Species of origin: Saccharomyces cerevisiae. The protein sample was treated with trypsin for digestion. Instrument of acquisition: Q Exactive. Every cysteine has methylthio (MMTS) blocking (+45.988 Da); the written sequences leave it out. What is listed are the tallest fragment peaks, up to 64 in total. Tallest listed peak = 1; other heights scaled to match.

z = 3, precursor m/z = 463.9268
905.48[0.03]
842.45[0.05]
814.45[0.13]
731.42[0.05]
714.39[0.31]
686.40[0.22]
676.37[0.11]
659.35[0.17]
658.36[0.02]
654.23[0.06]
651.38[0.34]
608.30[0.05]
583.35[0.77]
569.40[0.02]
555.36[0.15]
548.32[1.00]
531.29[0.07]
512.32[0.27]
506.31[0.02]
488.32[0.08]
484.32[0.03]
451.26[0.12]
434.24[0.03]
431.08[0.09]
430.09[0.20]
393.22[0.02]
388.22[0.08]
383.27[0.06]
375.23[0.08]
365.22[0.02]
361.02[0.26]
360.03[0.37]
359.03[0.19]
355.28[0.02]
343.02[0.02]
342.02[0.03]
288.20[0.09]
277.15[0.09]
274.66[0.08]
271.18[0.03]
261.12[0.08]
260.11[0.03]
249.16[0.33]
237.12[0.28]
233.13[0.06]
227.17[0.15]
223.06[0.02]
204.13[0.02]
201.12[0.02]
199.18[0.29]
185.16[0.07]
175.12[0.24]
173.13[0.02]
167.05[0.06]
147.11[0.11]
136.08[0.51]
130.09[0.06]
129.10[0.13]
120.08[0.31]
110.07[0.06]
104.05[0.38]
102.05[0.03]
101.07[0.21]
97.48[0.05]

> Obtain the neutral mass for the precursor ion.
From (m/z − 1.00728) × 3 we get 1388.759 Da.

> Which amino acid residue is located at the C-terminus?
Arginine, R.

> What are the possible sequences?
RLIEAMQPYLR (confidence 0.99)

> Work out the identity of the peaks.
y1: 175.12
y2: 288.20
y3: 451.26
y4: 548.32
y4++: 274.66
y5: 676.37
b3: 383.27
b4: 512.32
b5: 583.35
b6: 714.39
b7: 842.45
y2-NH3: 271.18
y3-NH3: 434.24
y4-NH3: 531.29
y5-NH3: 659.35
a3: 355.28
a4: 484.32
a5: 555.36
a6: 686.40
LI-CO internal: 199.18
LI internal: 227.17
PY-CO internal: 233.13
YL-CO internal: 249.16
MQ internal: 260.11
PY internal: 261.12
YL internal: 277.15
immonium Q: 101.07
immonium E: 102.05
immonium M: 104.05
immonium Y: 136.08

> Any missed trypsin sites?
Missed sites: 1, after R1.